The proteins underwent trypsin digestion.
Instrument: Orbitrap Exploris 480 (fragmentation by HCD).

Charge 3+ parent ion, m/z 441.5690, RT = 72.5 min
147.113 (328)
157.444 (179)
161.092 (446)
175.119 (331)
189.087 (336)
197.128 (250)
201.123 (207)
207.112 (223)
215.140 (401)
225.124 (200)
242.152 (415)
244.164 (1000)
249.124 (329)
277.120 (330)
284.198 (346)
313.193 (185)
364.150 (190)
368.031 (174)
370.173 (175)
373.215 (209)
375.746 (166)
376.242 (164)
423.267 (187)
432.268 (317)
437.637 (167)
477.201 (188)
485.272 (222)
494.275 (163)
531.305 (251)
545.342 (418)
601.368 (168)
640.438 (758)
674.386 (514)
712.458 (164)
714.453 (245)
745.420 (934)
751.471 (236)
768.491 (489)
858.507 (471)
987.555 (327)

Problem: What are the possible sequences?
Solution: TSFEIAELKER (near certain, 99%)

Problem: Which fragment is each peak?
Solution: {"a2": 161.092, "y1": 175.119, "b2": 189.087, "int SFE": 364.150, "y6 2+": 373.215, "y8-H2O 2+": 485.272, "y8 2+": 494.275, "y4": 545.342, "y5": 674.386, "y6": 745.420, "y7": 858.507, "y8": 987.555}

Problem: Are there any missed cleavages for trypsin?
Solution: Uncut after K9; total 1.